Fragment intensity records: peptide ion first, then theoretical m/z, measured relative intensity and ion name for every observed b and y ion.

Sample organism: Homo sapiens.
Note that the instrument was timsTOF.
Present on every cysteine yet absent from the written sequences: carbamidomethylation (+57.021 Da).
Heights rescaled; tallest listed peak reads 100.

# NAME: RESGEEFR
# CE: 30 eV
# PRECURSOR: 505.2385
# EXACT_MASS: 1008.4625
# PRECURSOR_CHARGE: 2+
#m/z (Th)	Rel. Int.	Ion
322.187	100	y2+
373.183	74	b3+
451.230	54	y3+
559.247	66	b5+
580.273	29	y4+
637.294	66	y5+
688.290	65	b6+
724.326	40	y6+
835.358	30	b7+
853.369	62	y7+

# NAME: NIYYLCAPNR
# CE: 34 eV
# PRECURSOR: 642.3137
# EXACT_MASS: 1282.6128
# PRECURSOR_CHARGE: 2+
#m/z (Th)	Rel. Int.	Ion
228.134	9	b2+
386.215	21	y3+
391.198	47	b3+
457.252	26	y4+
554.261	17	b4+
617.282	100	y5+
667.345	7	b5+
730.366	81	y6+
827.376	6	b6+
893.430	98	y7+
898.413	4	b7+
1056.493	65	y8+
1169.577	4	y9+

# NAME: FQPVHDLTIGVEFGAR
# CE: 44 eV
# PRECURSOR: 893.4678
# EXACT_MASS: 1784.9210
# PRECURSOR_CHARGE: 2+
#m/z (Th)	Rel. Int.	Ion
276.134	79	b2+
472.255	100	b4+
579.289	81	y5+
609.314	53	b5+
724.341	90	b6+
735.378	52	y7+
848.462	65	y8+
949.510	28	y9+
1051.557	42	b9+
1062.594	100	y10+
1177.621	56	y11+
1314.680	73	y12+
1510.801	10	y14+

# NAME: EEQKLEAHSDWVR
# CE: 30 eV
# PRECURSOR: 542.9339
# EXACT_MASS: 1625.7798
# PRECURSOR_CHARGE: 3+
#m/z (Th)	Rel. Int.	Ion
400.196	76	y6++
460.267	53	y3+
556.778	100	y9++
575.294	58	y4+
584.267	73	b10++
620.825	97	y10++
628.330	40	b5+
662.326	60	y5+
684.855	82	y11++
749.376	93	y12++
757.373	24	b6+
799.385	63	y6+
870.422	37	y7+
999.464	53	y8+
1112.548	37	y9+

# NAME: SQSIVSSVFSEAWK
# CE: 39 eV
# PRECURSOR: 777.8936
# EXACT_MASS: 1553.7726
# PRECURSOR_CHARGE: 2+
#m/z (Th)	Rel. Int.	Ion
216.098	66	b2+
303.130	100	b3+
404.229	53	y3+
416.214	50	b4+
602.314	43	b6+
620.304	24	y5+
689.346	13	b7+
767.372	46	y6+
866.441	45	y7+
953.473	52	y8+
1022.515	12	b10+
1040.505	36	y9+
1139.573	36	y10+
1252.657	15	y11+

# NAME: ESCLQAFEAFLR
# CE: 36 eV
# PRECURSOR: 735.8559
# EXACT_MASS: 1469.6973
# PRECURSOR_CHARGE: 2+
#m/z (Th)	Rel. Int.	Ion
288.203	57	y2+
377.113	100	b3+
435.271	28	y3+
490.197	86	b4+
506.309	86	y4+
618.255	37	b5+
635.351	72	y5+
782.420	63	y6+
853.457	81	y7+
981.515	69	y8+
1094.599	72	y9+

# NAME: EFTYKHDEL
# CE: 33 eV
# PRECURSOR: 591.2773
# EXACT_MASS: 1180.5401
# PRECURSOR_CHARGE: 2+
#m/z (Th)	Rel. Int.	Ion
513.230	54	y4+
641.325	64	y5+
804.389	27	y6+
905.436	100	y7+
921.410	26	b7+
1050.453	56	b8+
1052.505	49	y8+

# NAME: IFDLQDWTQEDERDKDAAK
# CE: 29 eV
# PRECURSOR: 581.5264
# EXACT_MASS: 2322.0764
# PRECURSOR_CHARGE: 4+
#m/z (Th)	Rel. Int.	Ion
261.160	79	b2+
289.187	60	y3+
324.172	62	y6++
376.187	94	b3+
466.743	86	y8++
524.257	96	y9++
532.309	52	y5+
617.329	59	b5+
647.336	37	y6+
652.807	79	y11++
703.331	93	y12++
732.356	78	b6+
796.371	31	y13++
803.437	37	y7+
853.884	34	y14++
917.914	89	y15++
918.436	50	b7+
960.442	22	b15++
974.456	67	y16++
1031.969	79	y17++
1047.506	100	y9+

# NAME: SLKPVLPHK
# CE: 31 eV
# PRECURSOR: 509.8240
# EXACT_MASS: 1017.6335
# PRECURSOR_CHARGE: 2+
#m/z (Th)	Rel. Int.	Ion
284.172	24	y2+
381.224	56	y3+
426.271	18	b4+
494.309	28	y4+
525.340	20	b5+
593.377	14	y5+
638.424	22	b6+
690.430	100	y6+
735.476	12	b7+
818.525	3	y7+

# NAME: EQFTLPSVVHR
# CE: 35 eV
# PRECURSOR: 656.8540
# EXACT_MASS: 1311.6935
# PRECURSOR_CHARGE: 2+
#m/z (Th)	Rel. Int.	Ion
258.108	27	b2+
312.178	28	y2+
405.177	20	b3+
411.246	14	y3+
506.225	19	b4+
597.347	19	y5+
694.399	100	y6+
807.484	8	y7+
908.531	22	y8+
1055.600	17	y9+

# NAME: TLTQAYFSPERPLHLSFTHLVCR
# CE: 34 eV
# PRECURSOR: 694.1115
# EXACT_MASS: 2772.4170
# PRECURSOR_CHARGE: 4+
#m/z (Th)	Rel. Int.	Ion
215.139	61	b2+
316.187	44	b3+
342.684	54	y5++
434.218	29	y3+
466.742	70	y7++
547.302	30	y4+
684.361	33	y5+
696.351	47	b12++
785.409	67	y6+
931.496	32	y15++
975.012	100	y16++
1045.539	29	b18++
1165.597	61	y19++
1269.652	24	y10+

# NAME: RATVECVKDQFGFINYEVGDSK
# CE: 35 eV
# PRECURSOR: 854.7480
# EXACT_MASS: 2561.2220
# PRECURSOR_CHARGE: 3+
#m/z (Th)	Rel. Int.	Ion
234.145	78	y2+
329.193	49	b3+
505.262	54	y5+
557.304	17	b5+
634.304	33	y6+
717.335	17	b6+
816.403	27	b7+
826.417	100	b14++
883.438	7	b15++
1029.491	61	b17++
1079.025	37	b18++
1165.050	29	b20++
1171.563	42	y10+
1228.584	33	y11+

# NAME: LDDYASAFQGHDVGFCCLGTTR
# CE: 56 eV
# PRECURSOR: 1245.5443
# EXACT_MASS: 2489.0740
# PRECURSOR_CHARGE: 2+
#m/z (Th)	Rel. Int.	Ion
344.145	40	b3+
434.236	39	y4+
707.350	61	y6+
736.315	93	b7+
1011.442	43	b9+
1014.450	100	y8+
1071.471	53	y9+
1170.539	43	y10+
1419.618	91	b13+
1476.639	80	b14+